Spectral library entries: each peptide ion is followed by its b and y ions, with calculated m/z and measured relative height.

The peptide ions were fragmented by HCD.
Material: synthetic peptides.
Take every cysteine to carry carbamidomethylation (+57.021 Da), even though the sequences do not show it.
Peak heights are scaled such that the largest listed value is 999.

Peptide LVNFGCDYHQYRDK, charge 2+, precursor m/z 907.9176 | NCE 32
213.160	469	b(2)
327.203	583	b(3)
418.241	155	y(3)
474.271	105	b(4)
581.304	416	y(4)
671.286	257	y(10)(2+)
709.363	489	y(5)
744.820	466	y(11)(2+)
801.841	999	y(12)(2+)
846.422	556	y(6)
851.376	324	y(13)(2+)
1009.485	667	y(7)
1106.472	175	b(9)
1124.512	212	y(8)
1234.531	114	b(10)
1284.543	333	y(9)
1341.564	861	y(10)
1488.632	297	y(11)
1602.675	425	y(12)

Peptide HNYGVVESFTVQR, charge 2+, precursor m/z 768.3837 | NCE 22
175.119	120	y(1)
252.109	999	b(2)
303.178	53	y(2)
402.246	48	y(3)
415.172	282	b(3)
472.194	59	b(4)
503.294	65	y(4)
571.262	343	b(5)
642.833	14	y(11)(2+)
650.362	58	y(5)
670.331	182	b(6)
699.854	186	y(12)(2+)
737.394	242	y(6)
799.373	134	b(7)
866.437	296	y(7)
886.405	23	b(8)
965.505	491	y(8)
1033.474	23	b(9)
1121.595	389	y(10)
1134.521	14	b(10)
1233.590	24	b(11)
1284.658	649	y(11)
1361.648	27	b(12)
1398.701	250	y(12)

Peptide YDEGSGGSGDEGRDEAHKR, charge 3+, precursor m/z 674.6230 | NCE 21
279.098	567	b(2)
408.140	300	b(3)
549.276	439	y(9)(2+)
678.816	192	y(12)(2+)
735.838	723	y(14)(2+)
779.354	426	y(15)(2+)
807.864	717	y(16)(2+)
872.386	999	y(17)(2+)
924.375	165	b(18)(2+)
925.317	174	b(10)
929.899	390	y(18)(2+)

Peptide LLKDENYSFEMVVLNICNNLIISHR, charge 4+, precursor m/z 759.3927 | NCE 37
133.741	24	y(3)(3+)
175.119	416	y(1)
227.175	170	b(2)
312.178	226	y(2)
399.210	997	y(3)
470.297	90	b(4)
512.294	935	y(4)
563.793	105	y(9)(2+)
599.340	76	b(5)
625.378	685	y(5)
677.356	236	y(11)(2+)
713.383	206	b(6)
733.898	159	y(12)(2+)
738.462	290	y(6)
783.433	151	y(13)(2+)
852.505	231	y(7)
876.446	127	b(7)
963.478	198	b(8)
966.548	518	y(8)
1110.547	200	b(9)
1126.579	999	y(9)
1239.663	457	y(10)
1353.706	392	y(11)
1370.630	97	b(11)
1466.790	213	y(12)
1565.858	72	y(13)

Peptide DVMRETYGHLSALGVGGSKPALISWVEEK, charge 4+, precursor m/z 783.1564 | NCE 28
147.113	164	y(1)
215.103	65	b(2)
276.155	284	y(2)
405.198	181	y(3)
502.244	55	b(4)
504.266	148	y(4)
545.243	999	b(9)(2+)
586.322	324	y(10)(2+)
601.785	453	b(10)(2+)
631.287	40	b(5)
643.354	50	y(19)(3+)
645.301	564	b(11)(2+)
650.369	123	y(11)(2+)
680.819	530	b(12)(2+)
686.014	60	b(20)(3+)
690.346	135	y(5)
722.396	43	y(13)(2+)
726.735	36	y(21)(3+)
737.361	398	b(13)(2+)
750.906	160	y(14)(2+)
765.872	540	b(14)(2+)
777.378	524	y(6)
800.441	97	y(15)(2+)
815.406	317	b(15)(2+)
828.951	410	y(16)(2+)
843.917	129	b(16)(2+)
872.428	200	b(17)(2+)
885.493	260	y(17)(2+)
890.462	319	y(7)
895.398	90	b(7)
915.944	229	b(18)(2+)
921.012	126	y(18)(2+)
952.419	441	b(8)
964.528	422	y(19)(2+)
972.508	55	y(27)(3+)
979.991	163	b(19)(2+)
1003.546	194	y(8)
1005.530	81	y(28)(3+)
1021.070	162	y(20)(2+)
1028.518	46	b(20)(2+)
1074.583	135	y(9)
1089.478	123	b(9)
1171.636	794	y(10)
1202.562	54	b(10)
1473.715	51	b(13)
1500.806	55	y(14)

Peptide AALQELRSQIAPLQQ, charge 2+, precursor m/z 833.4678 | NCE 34
143.081	24	b(2)
147.076	132	y(1)
256.166	36	b(3)
275.135	255	y(2)
384.224	19	b(4)
388.219	50	y(3)
391.730	10	b(7)(2+)
485.272	608	y(4)
499.275	68	b(9)(2+)
513.267	38	b(5)
555.817	28	b(10)(2+)
556.309	190	y(5)
591.336	10	b(11)(2+)
626.351	20	b(6)
639.862	14	b(12)(2+)
669.393	28	y(6)
782.452	66	b(7)
869.484	42	b(8)
997.543	216	b(9)
1040.585	60	y(9)
1110.627	318	b(10)
1153.669	724	y(10)
1181.664	999	b(11)
1278.716	10	b(12)
1282.711	35	y(11)
1391.801	168	b(13)
1410.770	23	y(12)
1519.859	76	b(14)

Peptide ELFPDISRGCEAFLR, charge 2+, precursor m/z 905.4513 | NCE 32
175.119	350	y(1)
243.134	228	b(2)
288.203	30	y(2)
435.271	34	y(3)
504.756	38	y(8)(2+)
506.309	188	y(4)
548.272	57	y(9)(2+)
604.814	999	y(10)(2+)
635.351	34	y(5)
710.854	221	y(12)(2+)
784.388	105	y(13)(2+)
840.930	323	y(14)(2+)
852.403	183	y(7)
958.499	33	b(8)
1304.594	107	b(11)
1375.631	30	b(12)
1420.700	40	y(12)
1522.699	41	b(13)
1635.784	137	b(14)